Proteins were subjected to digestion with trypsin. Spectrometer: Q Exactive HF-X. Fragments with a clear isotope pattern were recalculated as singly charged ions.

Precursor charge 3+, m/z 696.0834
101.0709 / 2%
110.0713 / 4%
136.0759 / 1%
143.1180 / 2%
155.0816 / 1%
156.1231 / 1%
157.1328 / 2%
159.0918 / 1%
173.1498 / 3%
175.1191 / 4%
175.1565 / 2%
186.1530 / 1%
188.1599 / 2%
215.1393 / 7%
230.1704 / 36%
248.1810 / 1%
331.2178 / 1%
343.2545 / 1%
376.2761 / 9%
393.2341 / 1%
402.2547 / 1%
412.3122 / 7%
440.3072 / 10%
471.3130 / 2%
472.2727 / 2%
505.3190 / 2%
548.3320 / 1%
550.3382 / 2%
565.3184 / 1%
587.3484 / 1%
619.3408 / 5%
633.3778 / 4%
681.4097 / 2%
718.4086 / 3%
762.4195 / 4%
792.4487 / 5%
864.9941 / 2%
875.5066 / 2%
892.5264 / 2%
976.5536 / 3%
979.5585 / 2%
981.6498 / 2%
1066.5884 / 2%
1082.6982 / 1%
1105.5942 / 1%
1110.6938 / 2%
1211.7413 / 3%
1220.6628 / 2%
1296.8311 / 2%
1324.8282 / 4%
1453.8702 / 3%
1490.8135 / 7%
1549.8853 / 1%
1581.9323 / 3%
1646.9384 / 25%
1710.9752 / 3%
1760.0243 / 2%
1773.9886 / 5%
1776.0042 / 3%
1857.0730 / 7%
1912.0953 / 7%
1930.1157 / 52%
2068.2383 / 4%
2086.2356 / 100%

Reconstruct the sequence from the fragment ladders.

From precursor m/z 696.0834 and charge 3+, the neutral mass comes to 2085.228 Da.

y series | from C-terminus | start H2O + H+ (19.018):
y1 376.2761: +357.2583 = K(+229.16)
y2 505.3190: +129.0429 = E
y3 633.3778: +128.0588 = Q
y4 762.4195: +129.0417 = E
y5 875.5066: +113.0871 = L/I
y6 976.5536: +101.0470 = T
y7 1105.5942: +129.0406 = E
y9 1549.8853: +444.2911 = a gap consistent with K(+229.16) + S
y10 1646.9384: +97.0531 = P
y11 1760.0243: +113.0859 = L/I
Taking the last y ion from MH+ leaves 326.21 = P with the terminal +229.16

b series, reading in from the N-terminus, initial value a proton (1.007):
b2 440.3072: +439.2999 = a gap consistent with L/I + P, after taking off the terminal +229.16
b ion 981.6498: +541.3426 = a gap, left open
b ion 1110.6938: +129.0440 = E
b ion 1211.7413: +101.0475 = T
b ion 1324.8282: +113.0869 = L/I
b ion 1453.8702: +129.0420 = E
b ion 1581.9323: +128.0621 = Q
b ion 1710.9752: +129.0429 = E
From the last b ion to the whole peptide (MH+ - H2O): 357.25 = K(+229.16)

So far the sequence reads (tmt)-PLP(444.2911 Da)ETLEQEK(tmt), with masses in place of the unread parts. L is written for L/I.

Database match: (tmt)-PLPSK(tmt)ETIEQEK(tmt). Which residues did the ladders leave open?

SK(tmt) accounts for the 444.2911 gap (calc. 444.290).
Its calculated mass is 2085.229 Da, and the precursor gives 2085.228.

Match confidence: confident
Identified fragments: precursor (2086.24) | whole tag (230.17) | y10 (1646.94) | b2 (440.31) | y1 (376.28) | a2 (412.31) | y4 (762.42) | y3 (633.38) | b8 (1324.83) | b7 (1211.74) | b9 (1453.87) | y6 (976.55) | b10 (1581.93) | b11 (1710.98) | y2 (505.32) | b5 (981.65) | b6 (1110.69) | y5 (875.51) | y11 (1760.02) | imm(Q) (101.07) | a8 (1296.83) | a6 (1082.70) | y9 (1549.89) | y7 (1105.59) | y11(3+) (587.35)